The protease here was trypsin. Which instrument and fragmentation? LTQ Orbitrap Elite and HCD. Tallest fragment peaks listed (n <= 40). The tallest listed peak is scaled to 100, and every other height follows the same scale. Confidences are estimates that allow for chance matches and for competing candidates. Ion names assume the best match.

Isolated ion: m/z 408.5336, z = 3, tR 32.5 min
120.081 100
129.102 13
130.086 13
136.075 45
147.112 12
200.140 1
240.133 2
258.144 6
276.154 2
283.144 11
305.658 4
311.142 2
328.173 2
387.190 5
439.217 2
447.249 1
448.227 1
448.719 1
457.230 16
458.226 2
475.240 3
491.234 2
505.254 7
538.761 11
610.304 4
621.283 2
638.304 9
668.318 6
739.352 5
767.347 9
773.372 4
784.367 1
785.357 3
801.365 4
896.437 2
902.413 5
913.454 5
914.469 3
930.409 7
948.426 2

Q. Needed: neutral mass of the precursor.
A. Neutral mass: 1222.579 Da; formula: (m/z − 1.00728) × 3.

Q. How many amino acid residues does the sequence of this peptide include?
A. The peptide is 9 residues long.

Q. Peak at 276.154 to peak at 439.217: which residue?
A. A difference of 163.063 is observed; it matches tyrosine (Y), residue mass 163.063.

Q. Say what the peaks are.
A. 147.112 y1+; 276.154 y2+; 439.217 y3+; 913.454 y7+; 457.230 y7++; 538.761 y8++; 311.142 b2+; 638.304 b5+; 948.426 b7+; 129.102 y1-H2O+; 130.086 y1-NH3+; 258.144 y2-H2O+; 896.437 y7-NH3+; 448.227 y7-H2O++; 448.719 y7-NH3++; 621.283 b5-NH3+; 283.144 a2+; 610.304 a5+; 328.173 GNR internal; 475.240 GNRF internal; 491.234 YGNR internal; 120.081 F immonium; 136.075 Y immonium

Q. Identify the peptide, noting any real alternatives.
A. FYGNRFYEK
Confidence: confident, 99%
Other candidates: none

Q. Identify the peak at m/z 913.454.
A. At m/z 913.454 the ion is y7+, which denotes the last 7 residues (GNRFYEK), charge 1+.

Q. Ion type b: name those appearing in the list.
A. b2, b5 and b7.

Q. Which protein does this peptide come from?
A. Complement factor I (CFI, P05156), residues 498 to 506.